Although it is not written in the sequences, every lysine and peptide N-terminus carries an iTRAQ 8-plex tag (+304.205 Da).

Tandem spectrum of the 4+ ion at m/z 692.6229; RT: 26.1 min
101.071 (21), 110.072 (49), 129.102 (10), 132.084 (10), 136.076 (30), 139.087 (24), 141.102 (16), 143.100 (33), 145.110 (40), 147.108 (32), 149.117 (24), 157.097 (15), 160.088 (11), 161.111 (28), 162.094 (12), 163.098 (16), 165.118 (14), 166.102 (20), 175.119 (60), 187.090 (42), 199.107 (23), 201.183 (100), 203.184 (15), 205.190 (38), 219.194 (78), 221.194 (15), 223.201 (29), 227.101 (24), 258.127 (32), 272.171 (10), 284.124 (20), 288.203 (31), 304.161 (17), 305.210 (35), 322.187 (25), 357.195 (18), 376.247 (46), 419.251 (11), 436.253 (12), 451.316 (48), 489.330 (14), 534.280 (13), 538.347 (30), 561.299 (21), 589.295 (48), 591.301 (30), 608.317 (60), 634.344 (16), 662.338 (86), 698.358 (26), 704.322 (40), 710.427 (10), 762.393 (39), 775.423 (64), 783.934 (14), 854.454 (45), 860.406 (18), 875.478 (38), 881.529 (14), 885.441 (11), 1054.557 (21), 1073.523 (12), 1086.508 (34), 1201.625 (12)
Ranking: {"NDGALVATTDKSTGYTLEFR": "99%"}
PTMs: only the fixed ones | Explained intensity: 24% | Cleavages seen: 10 of 19 | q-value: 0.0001 | Protein match: Fascin (A0A3Q1G616) | Protein positions: 201-220 | Organism: Acanthochromis polyacanthus | Precursor neutral mass: 2766.462 Da | Order taken from the database: V6-A7, T8-K11, S12-T13, G14-E18
What each peak is:
| m/z | ion |
|---|---|
| 136.08 | imm. Y |
| 175.12 | y1 |
| 305.21 | intact tag |
| 322.19 | y2 |
| 419.25 | b1 |
| 534.28 | b2 |
| 591.30 | b3 |
| 608.32 | y13+++ |
| 634.34 | a4 |
| 662.34 | b4 |
| 775.42 | b5 |
| 885.44 | y7 |
| 1073.52 | y9 |

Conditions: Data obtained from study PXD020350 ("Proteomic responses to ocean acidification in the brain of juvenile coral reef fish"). The biological material was derived from Acanthochromis polyacanthus. Recorded for this sample: material: whole brain; time: juvenile, 5 weeks old; extract: protein, tryptic peptides, SCX fractionated; mixed channels: control and elevated CO2 (short-term, long-term, inter-generational) for sensitive and tolerant parental phenotypes. Proteins were proteolysed with trypsin. Mass spectrometer: Q Exactive HF.